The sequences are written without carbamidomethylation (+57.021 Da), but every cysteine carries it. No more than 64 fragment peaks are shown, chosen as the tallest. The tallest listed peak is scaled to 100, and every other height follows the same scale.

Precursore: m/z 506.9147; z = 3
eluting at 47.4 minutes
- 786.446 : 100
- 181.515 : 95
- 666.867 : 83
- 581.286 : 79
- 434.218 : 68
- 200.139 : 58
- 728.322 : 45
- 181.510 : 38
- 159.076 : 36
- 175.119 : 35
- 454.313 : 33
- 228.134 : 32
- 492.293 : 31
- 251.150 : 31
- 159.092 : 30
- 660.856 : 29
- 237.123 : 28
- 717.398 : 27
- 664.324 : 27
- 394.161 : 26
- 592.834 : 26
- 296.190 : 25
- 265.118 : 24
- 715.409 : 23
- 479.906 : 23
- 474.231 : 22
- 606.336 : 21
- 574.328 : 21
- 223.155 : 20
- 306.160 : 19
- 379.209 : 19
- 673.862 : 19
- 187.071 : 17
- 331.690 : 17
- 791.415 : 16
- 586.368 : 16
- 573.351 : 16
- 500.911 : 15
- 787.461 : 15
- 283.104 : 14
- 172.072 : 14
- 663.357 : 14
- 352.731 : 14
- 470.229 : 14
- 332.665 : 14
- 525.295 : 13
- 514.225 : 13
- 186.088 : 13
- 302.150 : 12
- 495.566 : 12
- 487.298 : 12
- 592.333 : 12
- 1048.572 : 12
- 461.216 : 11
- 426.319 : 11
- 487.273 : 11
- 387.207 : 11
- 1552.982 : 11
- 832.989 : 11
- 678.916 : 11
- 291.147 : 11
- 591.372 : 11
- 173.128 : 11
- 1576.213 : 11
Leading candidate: HIAGLNGQM[Oxidation]FGAMR
How sure: secure
Elemental formula: C64H103N21O18S2 | Theoretical neutral mass: 1517.7231 Da | Error: -0.6 ppm | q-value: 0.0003 | From protein: Uncharacterized protein (CHLRE_17g728650v5, A0A2K3CQT7) | Position in protein: 7-20 | Protein's organism: Chlamydomonas reinhardtii | Residues whose order the peaks leave open: H1-I2, A3-G4, G11-A12
Peaks accounted for:
175.119 → y(1)
306.160 → y(2)
434.218 → y(4)
581.286 → y(5)
291.147 → y(5)(2+)
728.322 → y(6)
514.225 → y(9)(2+)
251.150 → b(2)
379.209 → b(4)
492.293 → b(5)
606.336 → b(6)
663.357 → b(7)
791.415 → b(8)
664.324 → y(6)-CH4SO
387.207 → b(8)-H2O(2+)
461.216 → b(9)-NH3(2+)
223.155 → a(2)
500.911 → p-H2O(3+)

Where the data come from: Biological source: Chlamydomonas reinhardtii. Recorded for this sample: strain: CC-4422 (dhc1b-3, mt+); genotype: dhc1b-3 temperature-sensitive dynein-2 heavy chain mutant; material: cilia; treatment: 34 °C for 10 hours, in situ DSSO cross-linking; medium: Tris-acetate-phosphate (TAP); extract: DSSO cross-linked peptides, size exclusion chromatography fraction; fraction: SEC B12. Digestion enzyme: trypsin. What were the spectra measured on? Orbitrap Eclipse.